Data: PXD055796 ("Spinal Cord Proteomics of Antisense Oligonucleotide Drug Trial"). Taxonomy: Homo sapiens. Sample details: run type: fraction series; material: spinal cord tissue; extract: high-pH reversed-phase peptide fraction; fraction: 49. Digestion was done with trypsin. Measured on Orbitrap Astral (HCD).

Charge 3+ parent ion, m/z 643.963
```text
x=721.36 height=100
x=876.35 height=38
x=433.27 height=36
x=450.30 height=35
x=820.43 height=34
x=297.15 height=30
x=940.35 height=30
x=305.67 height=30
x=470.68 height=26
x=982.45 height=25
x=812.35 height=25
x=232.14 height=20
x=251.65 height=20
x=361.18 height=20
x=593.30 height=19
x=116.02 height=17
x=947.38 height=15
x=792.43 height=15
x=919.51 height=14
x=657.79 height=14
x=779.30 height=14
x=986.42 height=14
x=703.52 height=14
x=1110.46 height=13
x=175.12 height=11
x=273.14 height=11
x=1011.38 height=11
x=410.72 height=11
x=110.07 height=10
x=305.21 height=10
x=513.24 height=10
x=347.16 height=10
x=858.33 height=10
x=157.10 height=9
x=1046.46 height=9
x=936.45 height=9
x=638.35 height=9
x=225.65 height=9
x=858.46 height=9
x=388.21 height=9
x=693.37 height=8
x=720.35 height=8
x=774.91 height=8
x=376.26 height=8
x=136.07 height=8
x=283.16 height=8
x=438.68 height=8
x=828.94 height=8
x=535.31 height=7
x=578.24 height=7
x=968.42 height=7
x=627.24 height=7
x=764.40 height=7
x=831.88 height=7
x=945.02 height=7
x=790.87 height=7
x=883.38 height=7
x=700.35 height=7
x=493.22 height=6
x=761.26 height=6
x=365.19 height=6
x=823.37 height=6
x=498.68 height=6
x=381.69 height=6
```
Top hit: [+304.2071]-AGC[+57.0215]QVVAPSDM[+15.9949]M[+15.9949]DGR (secure)
Modified residues: a TMTpro tag on the N-terminus, carbamidomethylation on C3, oxidation on M11 and oxidation on M12
Elemental formula: C70[13C]7H129N21[15N]2O28S3
Share of listed intensity explained: 47%
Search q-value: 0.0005
Taxon: Homo sapiens
Precursor neutral mass: 1928.867 Da
Peak assignments:
y1	175.12
y2	232.14
intact tag	305.21
y3	347.16
b1	376.26
b2	433.27
y8-64^2	438.68
y8^2	470.68
b3	593.30
b4	721.36
y7-64	779.30
a5	792.43
b5	820.43
y8-64	876.35
b6	919.51
y8	940.35
y9-64	947.38
y9	1011.38
y10-64	1046.46
y10	1110.46